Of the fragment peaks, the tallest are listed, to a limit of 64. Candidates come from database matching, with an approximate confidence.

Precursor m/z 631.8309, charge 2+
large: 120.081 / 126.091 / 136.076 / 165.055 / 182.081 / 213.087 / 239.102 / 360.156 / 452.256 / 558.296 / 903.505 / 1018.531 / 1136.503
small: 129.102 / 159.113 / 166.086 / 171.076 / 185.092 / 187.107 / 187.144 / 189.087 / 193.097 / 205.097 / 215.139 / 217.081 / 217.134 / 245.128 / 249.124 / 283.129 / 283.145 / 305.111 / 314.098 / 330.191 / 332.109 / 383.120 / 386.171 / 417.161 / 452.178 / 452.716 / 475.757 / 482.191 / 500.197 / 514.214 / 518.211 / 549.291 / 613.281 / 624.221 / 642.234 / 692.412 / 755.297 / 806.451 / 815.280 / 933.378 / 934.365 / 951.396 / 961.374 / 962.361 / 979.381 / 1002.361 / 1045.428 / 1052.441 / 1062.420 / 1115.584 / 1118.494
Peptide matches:
1) FPDPNGTRLVF (99%)
PTMs: none
Molecular formula: C59H87N15O16
Calculated monoisotopic mass: 1261.6455 Da
Intensity explained: 35%
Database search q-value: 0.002
Protein match: WD repeat-containing protein 19 (WDR19, Q8NEZ3)
Location: 521-531
Organism: Homo sapiens
Observed mass: 1261.647 Da
Residues the ladder does not order: G6-V10
Peak annotations: 120.08 immonium F, 166.09 y1, 217.13 a2, 245.13 b2, 360.16 b3, 452.26 y8(2+), 549.29 b10(2+), 558.30 y10(2+), 692.41 y6, 806.45 y7, 903.51 y8, 1018.53 y9, 1115.58 y10

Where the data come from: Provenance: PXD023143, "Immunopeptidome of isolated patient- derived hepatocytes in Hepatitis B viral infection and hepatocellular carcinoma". Sampled organism(s): Homo sapiens. Conditions of this sample: extract: HLA-I bound peptides (immunoprecipitation). No protease digestion was performed before the peptides were measured. Precursors were fragmented using HCD; instrument: Orbitrap Fusion Lumos.